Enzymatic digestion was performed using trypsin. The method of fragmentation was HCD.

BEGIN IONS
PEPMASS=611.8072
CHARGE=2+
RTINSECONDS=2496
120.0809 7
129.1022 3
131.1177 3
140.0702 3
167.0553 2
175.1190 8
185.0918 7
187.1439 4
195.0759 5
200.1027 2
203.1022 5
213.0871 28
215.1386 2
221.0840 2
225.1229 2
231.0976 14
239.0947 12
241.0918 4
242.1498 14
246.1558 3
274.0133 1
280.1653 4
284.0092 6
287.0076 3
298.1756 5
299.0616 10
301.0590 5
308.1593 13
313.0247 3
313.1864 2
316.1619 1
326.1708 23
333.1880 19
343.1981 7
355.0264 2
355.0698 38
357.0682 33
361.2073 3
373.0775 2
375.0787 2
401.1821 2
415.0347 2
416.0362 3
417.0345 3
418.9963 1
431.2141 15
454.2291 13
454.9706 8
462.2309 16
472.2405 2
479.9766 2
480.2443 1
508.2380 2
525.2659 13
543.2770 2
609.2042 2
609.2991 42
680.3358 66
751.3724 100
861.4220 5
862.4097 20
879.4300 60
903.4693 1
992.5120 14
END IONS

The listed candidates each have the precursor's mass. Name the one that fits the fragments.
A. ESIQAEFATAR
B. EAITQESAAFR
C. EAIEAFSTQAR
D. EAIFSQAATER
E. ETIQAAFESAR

Pick E, ETIQAAFESAR.

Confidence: confident, 99%
Interpreted peaks: 175.1190 y1; 246.1558 y2; 333.1880 y3; 462.2309 y4; 609.2991 y5; 680.3358 y6; 751.3724 y7; 879.4300 y8; 992.5120 y9; 231.0976 b2; 472.2405 b4; 543.2770 b5; 316.1619 y3-NH3; 861.4220 y8-H2O; 862.4097 y8-NH3; 431.2141 y8-H2O++; 213.0871 b2-H2O; 326.1708 b3-H2O; 454.2291 b4-H2O; 525.2659 b5-H2O; 203.1022 a2; 187.1439 internal-TI-CO; 200.1027 internal-QA; 215.1386 internal-TI; 242.1498 internal-IQ; 313.1864 internal-IQA; 343.1981 internal-TIQ; 120.0809 imm. F